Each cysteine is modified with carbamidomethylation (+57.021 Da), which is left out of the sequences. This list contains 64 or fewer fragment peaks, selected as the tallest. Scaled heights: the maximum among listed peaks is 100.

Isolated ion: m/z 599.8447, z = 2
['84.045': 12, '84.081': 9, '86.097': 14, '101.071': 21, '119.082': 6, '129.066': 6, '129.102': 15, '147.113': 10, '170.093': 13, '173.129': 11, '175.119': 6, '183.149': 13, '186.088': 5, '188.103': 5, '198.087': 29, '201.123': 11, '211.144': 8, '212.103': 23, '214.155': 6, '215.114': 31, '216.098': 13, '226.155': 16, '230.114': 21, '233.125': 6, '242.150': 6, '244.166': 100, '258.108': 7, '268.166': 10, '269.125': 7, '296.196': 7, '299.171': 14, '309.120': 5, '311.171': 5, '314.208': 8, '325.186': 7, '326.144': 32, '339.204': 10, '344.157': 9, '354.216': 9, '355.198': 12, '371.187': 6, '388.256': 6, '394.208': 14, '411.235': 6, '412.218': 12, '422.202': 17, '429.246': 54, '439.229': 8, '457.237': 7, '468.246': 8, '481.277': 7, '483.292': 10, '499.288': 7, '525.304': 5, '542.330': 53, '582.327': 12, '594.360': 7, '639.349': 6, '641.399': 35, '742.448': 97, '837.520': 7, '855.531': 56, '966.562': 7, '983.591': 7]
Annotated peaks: 147.113 = y1, 244.166 = y2, 429.246 = y4, 542.330 = y5, 641.399 = y6, 742.448 = y7, 855.531 = y8, 983.591 = y9, 216.098 = b3, 344.157 = b4, 457.237 = b5, 129.102 = y1-H2O, 226.155 = y2-H2O, 354.216 = y3-H2O, 355.198 = y3-NH3, 411.235 = y4-H2O, 412.218 = y4-NH3, 525.304 = y5-NH3, 837.520 = y8-H2O, 966.562 = y9-NH3, 483.292 = y9-H2O 2+, 198.087 = b3-H2O, 326.144 = b4-H2O, 439.229 = b5-H2O, 639.349 = b7-H2O, 188.103 = a3, 173.129 = int. TV-CO, 186.088 = int. GQ, 201.123 = int. TV, 212.103 = int. TQ-H2O, 214.155 = int. QL-CO, 230.114 = int. TQ, 242.150 = int. QL, 296.196 = int. LTV-H2O, 299.171 = int. LGQ, 314.208 = int. LTV, 84.045 = Q-NH3 immonium, 84.081 = K-NH3 immonium, 86.097 = L/I immonium, 101.071 = Q immonium
Proposed peptide: GGTQLTVLGQPK (prob. 99%)
Molecular formula: C52H91N15O17 | Precursor error: +2.6 ppm | Backbone bonds with an ion: 8 of 11 | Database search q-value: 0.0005 | Neutral mass: 1197.675 Da | Termini: one end was not made by the enzyme | Stretches of unproven order: G1-T3, G9-Q10

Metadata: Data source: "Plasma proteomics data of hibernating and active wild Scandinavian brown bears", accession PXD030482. The sample was taken from Ursus arctos arctos. The enzyme used for digestion was trypsin. Note that the data were acquired on Q Exactive HF with HCD fragmentation.